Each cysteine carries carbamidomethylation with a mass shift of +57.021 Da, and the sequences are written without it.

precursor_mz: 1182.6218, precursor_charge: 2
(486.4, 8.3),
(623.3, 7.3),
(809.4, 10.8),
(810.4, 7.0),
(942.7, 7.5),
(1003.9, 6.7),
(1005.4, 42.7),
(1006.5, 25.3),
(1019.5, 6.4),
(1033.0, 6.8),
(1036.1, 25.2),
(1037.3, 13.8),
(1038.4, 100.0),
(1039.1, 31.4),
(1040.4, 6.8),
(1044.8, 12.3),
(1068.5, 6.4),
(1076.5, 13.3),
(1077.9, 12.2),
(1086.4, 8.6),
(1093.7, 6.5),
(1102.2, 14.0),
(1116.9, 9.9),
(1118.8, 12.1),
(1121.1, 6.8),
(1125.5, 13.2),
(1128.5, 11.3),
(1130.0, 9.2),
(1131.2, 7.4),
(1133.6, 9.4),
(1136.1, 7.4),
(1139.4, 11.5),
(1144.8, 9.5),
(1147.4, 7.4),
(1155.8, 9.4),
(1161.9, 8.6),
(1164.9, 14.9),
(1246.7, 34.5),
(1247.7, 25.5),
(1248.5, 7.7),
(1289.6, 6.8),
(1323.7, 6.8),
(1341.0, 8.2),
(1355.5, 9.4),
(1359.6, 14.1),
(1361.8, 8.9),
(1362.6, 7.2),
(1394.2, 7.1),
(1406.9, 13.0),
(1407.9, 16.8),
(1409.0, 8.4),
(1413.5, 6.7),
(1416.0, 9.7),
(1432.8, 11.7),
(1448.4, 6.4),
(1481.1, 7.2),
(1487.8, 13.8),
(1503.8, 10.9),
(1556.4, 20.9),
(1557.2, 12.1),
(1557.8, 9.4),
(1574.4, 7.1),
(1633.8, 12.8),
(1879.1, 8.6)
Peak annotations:
486.4	y4
623.3	y5
809.4	y6
1005.4	y8
1076.5	y9
1246.7	y11
1361.8	y12
1432.8	y13
1503.8	y14
1118.8	b11
1359.6	b14
1879.1	b18
1147.4	a12
810.4	y6 iso1
1006.5	y8 iso1
1247.7	y11 iso1
1362.6	y12 iso1
Leading candidate: TIFGVTIEAADGLAPVWHPDVR (prob. 0.90)
Mods: none | Elemental formula: C109H166N28O31 | Calculated monoisotopic mass: 2363.2274 Da | Precursor error: +0.7 ppm | Intensity explained: 30% | Bonds covered: 9 of 21 | Taxon: Ceratopteris richardii | Measured neutral mass: 2363.229 Da | Residues the ladder does not order: T1-E8, G12-L13, P15-V16, P19-R22

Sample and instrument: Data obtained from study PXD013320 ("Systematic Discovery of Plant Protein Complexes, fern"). The specimen is from Ceratopteris richardii. Recorded for this sample: run type: fraction series; material: frond extract; extract: native extract, size exclusion chromatography. The protease here was trypsin. Tandem mass spectra were obtained on Orbitrap Fusion. Expect fragment mass errors of up to 0.5 m/z.